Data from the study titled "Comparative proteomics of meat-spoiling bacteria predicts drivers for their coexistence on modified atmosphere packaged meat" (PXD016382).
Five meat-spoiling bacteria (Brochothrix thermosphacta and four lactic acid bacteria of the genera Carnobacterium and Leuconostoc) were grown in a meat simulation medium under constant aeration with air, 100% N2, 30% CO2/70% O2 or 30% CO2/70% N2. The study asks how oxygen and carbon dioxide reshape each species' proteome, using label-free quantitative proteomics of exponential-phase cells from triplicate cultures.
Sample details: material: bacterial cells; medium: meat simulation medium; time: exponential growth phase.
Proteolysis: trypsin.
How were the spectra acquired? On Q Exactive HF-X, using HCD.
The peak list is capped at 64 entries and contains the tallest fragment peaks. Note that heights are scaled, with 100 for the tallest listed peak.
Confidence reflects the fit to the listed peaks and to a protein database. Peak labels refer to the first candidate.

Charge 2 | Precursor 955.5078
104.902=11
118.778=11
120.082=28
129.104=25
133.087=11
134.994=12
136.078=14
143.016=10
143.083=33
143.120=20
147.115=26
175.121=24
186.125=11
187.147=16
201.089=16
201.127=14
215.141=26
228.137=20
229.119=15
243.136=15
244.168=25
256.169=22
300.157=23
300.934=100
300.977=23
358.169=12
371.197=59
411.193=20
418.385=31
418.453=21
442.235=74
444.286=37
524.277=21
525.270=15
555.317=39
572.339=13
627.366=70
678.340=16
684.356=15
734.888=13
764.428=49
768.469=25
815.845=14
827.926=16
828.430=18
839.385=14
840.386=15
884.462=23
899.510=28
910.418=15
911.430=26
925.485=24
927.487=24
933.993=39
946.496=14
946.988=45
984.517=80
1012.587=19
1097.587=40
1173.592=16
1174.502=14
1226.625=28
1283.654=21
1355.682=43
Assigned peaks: 136.078 = imm(Y), 143.083 = b(1), 175.121 = y(1), 215.141 = internal IE-CO, 229.119 = internal LD, 243.136 = internal IE, 256.169 = b(2), 300.157 = internal LDA, 371.197 = b(3), 442.235 = b(4), 555.317 = b(5), 627.366 = y(6), 678.340 = y(12)++, 684.356 = b(6), 734.888 = y(13)++, 764.428 = y(7), 827.926 = y(15)++, 828.430 = y(15)++ 13C, 884.462 = y(16)++, 927.487 = y(8), 946.496 = p-H2O++, 946.988 = p-NH3++, 984.517 = y(9), 1097.587 = y(10), 1226.625 = y(11), 1283.654 = b(11), 1355.682 = y(12)
Plausible peptides: {"[+43.0058]-VLDAIEELGYHPNAVAR": "fairly high, 90%"}
Modifications: carbamylation on the N-terminus; Precursor error: +16.6 ppm; Bonds covered: 12 of 16; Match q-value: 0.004; Measured neutral mass: 1909.001 Da